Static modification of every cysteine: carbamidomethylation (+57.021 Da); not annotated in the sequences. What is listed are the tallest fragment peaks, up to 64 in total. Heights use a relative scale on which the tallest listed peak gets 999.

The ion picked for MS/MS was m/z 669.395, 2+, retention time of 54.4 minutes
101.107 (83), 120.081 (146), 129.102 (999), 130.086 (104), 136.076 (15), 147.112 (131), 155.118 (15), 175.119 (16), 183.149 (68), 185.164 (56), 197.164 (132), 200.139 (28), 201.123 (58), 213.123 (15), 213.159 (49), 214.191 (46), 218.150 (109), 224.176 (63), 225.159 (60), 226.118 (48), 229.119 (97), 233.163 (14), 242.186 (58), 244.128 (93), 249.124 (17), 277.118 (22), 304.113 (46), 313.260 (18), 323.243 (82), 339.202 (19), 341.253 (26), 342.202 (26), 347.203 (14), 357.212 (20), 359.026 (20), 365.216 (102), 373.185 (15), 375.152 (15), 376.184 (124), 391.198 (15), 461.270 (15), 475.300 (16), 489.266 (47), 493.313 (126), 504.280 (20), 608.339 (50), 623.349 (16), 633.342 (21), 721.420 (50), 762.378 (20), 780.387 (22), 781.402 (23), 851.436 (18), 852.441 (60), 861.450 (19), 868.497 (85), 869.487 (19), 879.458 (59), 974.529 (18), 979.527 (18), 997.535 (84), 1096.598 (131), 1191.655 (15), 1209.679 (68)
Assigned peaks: 101.107 -> a1; 120.081 -> immonium F; 129.102 -> y1-H2O; 130.086 -> y1-NH3; 147.112 -> y1; 185.164 -> LV-CO internal; 200.139 -> y2-H2O; 201.123 -> y2-NH3; 213.159 -> LV internal; 214.191 -> a2; 218.150 -> y2; 224.176 -> b2-H2O; 225.159 -> b2-NH3; 229.119 -> VE internal; 242.186 -> b2; 244.128 -> DK internal; 249.124 -> EF-CO internal; 277.118 -> EF internal; 313.260 -> a3; 323.243 -> b3-H2O; 341.253 -> b3; 342.202 -> LVE internal; 357.212 -> b6-NH3^2; 365.216 -> y3; 376.184 -> VEF internal; 391.198 -> DKF internal; 475.300 -> y4-H2O; 489.266 -> LVEF internal; 493.313 -> y4; 504.280 -> FLDK internal; 608.339 -> y5; 721.420 -> y6; 868.497 -> y7; 979.527 -> y8-H2O; 997.535 -> y8; 1096.598 -> y9; 1191.655 -> b10; 1209.679 -> y10
Possible sequences:
1) KLVEFLDKFAK [0.99]
Modified residues: none
Bond coverage: 10 of 10
Source protein: ATP synthase subunit alpha (atpA, A0A1I7NTI0)
Protein positions: 495-505
Order not shown by the fragments: none

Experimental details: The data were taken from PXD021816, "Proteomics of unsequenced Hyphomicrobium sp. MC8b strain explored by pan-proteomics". The analysed material came from Hyphomicrobium sp. MC8b. Proteolysis: trypsin. MS/MS acquired on Q Exactive HF.